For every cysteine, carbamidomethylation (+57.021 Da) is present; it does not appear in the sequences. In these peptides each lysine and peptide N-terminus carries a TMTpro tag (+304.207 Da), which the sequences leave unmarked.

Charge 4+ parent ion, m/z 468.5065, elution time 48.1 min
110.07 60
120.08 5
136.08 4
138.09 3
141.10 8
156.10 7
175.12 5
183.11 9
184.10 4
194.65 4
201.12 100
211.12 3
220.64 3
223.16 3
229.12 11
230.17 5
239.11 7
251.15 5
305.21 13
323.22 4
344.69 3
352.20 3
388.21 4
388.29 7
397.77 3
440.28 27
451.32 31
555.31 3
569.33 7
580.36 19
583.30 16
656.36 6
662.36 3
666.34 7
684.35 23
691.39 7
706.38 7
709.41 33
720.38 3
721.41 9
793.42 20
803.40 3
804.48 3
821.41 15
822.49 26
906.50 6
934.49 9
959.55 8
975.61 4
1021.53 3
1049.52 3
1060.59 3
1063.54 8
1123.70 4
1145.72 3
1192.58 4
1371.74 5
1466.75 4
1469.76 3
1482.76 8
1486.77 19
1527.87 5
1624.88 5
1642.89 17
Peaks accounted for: 110.07 Imm-H, 136.08 Imm-Y, 305.21 cleaved tag, 352.20 internal THL, 451.32 y(1), 580.36 y(2), 691.39 y(3)-18, 709.41 y(3), 804.48 y(4)-18, 822.49 y(4), 959.55 y(5), 1021.53 a(6), 1049.52 b(6), 1060.59 y(6)
Plausible peptides:
- DLDYTHLEEK (prob. 99%)
Calculated monoisotopic mass: 1869.9969 Da
Taxon: Rattus norvegicus

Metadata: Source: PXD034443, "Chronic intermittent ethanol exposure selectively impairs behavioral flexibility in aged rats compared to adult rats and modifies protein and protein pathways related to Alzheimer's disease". The sample comes from Rattus norvegicus. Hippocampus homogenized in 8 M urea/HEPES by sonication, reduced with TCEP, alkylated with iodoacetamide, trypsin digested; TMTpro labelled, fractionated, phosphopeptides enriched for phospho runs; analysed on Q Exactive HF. The sample: material: hippocampus; time: young adult (8 weeks old at start); tmt mix: ethanol gavage and water gavage rats; fraction: 18. The peptides come from proteins digested with trypsin. MS used: Q Exactive HF.